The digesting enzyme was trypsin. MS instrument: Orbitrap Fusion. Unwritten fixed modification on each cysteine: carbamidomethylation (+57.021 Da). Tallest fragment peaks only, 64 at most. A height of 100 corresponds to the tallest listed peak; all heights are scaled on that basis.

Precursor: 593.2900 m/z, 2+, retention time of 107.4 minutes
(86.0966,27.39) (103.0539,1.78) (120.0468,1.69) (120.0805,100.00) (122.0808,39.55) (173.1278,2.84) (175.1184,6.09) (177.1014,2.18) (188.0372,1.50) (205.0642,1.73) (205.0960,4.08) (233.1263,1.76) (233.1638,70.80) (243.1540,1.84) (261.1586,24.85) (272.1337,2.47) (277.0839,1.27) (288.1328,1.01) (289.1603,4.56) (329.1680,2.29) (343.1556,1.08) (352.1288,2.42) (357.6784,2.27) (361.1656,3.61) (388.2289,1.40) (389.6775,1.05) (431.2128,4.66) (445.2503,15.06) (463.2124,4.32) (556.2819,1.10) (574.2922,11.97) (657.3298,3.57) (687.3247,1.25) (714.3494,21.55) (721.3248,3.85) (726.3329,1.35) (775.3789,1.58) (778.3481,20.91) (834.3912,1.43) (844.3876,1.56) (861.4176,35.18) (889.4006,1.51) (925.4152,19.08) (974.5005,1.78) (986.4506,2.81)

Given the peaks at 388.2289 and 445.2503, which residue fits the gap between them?
Spacing 57.0214 -> glycine (G), residue mass 57.0215.

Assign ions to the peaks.
imm. L/I at 86.0966 | imm. F at 120.0805 | y1 at 175.1184 | internal FG-CO at 177.1014 | internal GM[Oxidation] at 205.0642 | internal FG at 205.0960 | a2 at 233.1638 | b2 at 261.1586 | y2-NH3 at 272.1337 | internal M[Oxidation]E at 277.0839 | y2 at 289.1603 | y6-CH4SO²⁺ at 329.1680 | internal FGM[Oxidation] at 352.1288 | y7-CH4SO²⁺ at 357.6784 | y6²⁺ at 361.1656 | y3 at 388.2289 | y7²⁺ at 389.6775 | y8-CH4SO²⁺ at 431.2128 | y4 at 445.2503 | y8²⁺ at 463.2124 | y5-H2O at 556.2819 | y5 at 574.2922 | y6-CH4SO at 657.3298 | y7-CH4SO at 714.3494 | y6 at 721.3248 | y7 at 778.3481 | y8-CH4SO at 861.4176 | y8 at 925.4152 | y9-CH4SO at 974.5005

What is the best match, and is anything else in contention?
FLFGM[Oxidation]EGVNR (99%)

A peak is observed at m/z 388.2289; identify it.
m/z 388.2289 is y3: the last 3 residues (VNR), charge 1+.

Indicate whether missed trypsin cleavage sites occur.
None.

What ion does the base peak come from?
m/z 120.0805 corresponds to imm. F, i.e. the immonium ion of phenylalanine.